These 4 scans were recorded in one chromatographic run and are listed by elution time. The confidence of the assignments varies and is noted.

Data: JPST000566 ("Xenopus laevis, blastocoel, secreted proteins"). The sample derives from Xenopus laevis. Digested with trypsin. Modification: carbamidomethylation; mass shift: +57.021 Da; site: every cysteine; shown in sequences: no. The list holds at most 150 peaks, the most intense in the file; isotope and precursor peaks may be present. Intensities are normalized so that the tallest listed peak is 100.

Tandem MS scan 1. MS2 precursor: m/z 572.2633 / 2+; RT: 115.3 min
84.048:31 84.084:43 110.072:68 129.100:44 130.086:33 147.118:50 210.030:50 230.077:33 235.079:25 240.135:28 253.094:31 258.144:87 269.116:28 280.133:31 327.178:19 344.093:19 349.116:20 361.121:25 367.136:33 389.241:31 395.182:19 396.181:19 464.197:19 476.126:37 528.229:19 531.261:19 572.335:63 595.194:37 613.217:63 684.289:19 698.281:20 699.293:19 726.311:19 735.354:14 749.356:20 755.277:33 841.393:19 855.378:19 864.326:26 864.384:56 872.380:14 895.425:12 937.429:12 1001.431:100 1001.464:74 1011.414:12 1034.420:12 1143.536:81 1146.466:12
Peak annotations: 1001.431: y8, 258.144: y2-H2O, 110.072: Imm-H, 864.384: y7, 147.118: y1, 129.100: y1-H2O, 84.084: Imm-K-NH3, 130.086: y1-NH3, 367.136: internal HDN, 755.277: b7, 280.133: b3, 84.048: Imm-E-H2O, 389.241: y3, 361.121: internal DNM, 749.356: y6, 528.229: y9-NH3²⁺, 395.182: b4
Top candidate: AAHDNMDIEK 0.90
Matched intensity: 45%
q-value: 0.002
Residues whose order the peaks leave open: N5-D7, I8-E9

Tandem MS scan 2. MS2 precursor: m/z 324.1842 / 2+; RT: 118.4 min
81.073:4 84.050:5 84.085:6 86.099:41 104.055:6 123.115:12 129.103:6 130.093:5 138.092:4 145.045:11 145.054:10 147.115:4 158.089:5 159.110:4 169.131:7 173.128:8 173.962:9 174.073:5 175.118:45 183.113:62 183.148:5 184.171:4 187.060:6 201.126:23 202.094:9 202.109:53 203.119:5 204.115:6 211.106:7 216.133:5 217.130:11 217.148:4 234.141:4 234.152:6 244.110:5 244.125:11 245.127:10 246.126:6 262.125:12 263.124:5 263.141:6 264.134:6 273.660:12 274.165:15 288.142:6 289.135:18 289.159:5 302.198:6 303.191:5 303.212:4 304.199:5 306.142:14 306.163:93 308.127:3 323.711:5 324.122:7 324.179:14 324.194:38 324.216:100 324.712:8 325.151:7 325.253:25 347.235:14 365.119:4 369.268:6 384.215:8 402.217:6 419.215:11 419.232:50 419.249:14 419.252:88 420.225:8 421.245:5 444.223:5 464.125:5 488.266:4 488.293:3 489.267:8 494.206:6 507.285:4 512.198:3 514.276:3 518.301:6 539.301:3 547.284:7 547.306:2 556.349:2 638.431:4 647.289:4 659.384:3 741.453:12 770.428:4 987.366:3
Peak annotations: -
Top candidate: no reliable match

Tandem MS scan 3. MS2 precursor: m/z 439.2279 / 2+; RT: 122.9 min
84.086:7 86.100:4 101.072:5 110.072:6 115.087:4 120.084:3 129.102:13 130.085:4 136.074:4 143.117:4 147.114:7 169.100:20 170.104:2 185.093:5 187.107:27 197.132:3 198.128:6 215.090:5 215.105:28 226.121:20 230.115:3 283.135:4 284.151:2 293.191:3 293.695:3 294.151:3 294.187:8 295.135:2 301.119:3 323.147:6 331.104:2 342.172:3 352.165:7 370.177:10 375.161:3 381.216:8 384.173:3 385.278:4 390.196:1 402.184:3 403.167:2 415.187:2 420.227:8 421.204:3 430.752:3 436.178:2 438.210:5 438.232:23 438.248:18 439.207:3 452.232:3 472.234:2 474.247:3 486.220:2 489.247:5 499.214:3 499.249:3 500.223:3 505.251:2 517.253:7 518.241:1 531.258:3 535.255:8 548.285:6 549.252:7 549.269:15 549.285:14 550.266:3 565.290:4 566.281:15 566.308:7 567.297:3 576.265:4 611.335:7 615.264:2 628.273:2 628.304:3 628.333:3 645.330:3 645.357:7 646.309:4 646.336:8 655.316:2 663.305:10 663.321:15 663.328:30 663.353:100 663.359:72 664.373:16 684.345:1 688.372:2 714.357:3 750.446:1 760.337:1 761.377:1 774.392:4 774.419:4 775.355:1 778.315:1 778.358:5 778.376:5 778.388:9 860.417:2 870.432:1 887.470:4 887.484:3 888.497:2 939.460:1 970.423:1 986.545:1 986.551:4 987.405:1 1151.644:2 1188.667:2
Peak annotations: 663.353: y6, 215.105: b2, 187.107: a2, 549.269: y5-NH3, 129.102: y1-H2O, 370.177: internal PQGS, 294.187: y2, 420.227: y4-H2O, 381.216: y3, 566.308: y5, 147.114: y1, 548.285: y5-H2O, 101.072: Imm-Q, 778.376: y7, 646.309: y6-NH3, 130.085: y1-NH3, 550.266: y5-NH3 M+1, 120.084: Imm-F, 294.151: b3-H2O, 645.330: y6-H2O, 421.204: y4-NH3
Top candidate: VDPQGSFK 0.95
Matched intensity: 34%
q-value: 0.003
Residues whose order the peaks leave open: Q4-G5

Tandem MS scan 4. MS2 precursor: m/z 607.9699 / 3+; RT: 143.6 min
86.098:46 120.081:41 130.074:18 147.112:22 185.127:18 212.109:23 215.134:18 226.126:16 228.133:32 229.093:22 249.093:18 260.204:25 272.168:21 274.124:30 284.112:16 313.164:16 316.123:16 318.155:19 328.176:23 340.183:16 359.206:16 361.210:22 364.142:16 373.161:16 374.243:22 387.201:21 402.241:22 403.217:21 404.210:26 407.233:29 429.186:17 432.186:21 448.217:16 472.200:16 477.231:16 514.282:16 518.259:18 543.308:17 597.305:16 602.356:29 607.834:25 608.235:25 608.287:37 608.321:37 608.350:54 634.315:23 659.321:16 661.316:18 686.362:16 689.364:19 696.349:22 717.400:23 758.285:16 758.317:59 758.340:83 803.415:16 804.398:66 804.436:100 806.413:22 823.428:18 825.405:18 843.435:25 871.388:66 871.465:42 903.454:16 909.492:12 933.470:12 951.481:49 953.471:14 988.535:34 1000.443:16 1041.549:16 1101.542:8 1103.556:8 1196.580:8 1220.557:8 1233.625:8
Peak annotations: 804.398: y7, 871.388: b7, 758.317: b6, 951.481: y8, 86.098: Imm-L/I, 120.081: Imm-F, 602.356: y5, 260.204: y2, 328.176: b3, 717.400: y6, 147.112: y1, 374.243: y3, 359.206: y6²⁺, 1000.443: b8-H2O, 933.470: y8-H2O, 1220.557: b10
Top candidate: NGRWEDLFSDEVNLK 0.90
Matched intensity: 28%
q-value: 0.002
Residues whose order the peaks leave open: N1-R3, W4-D6, E11-V12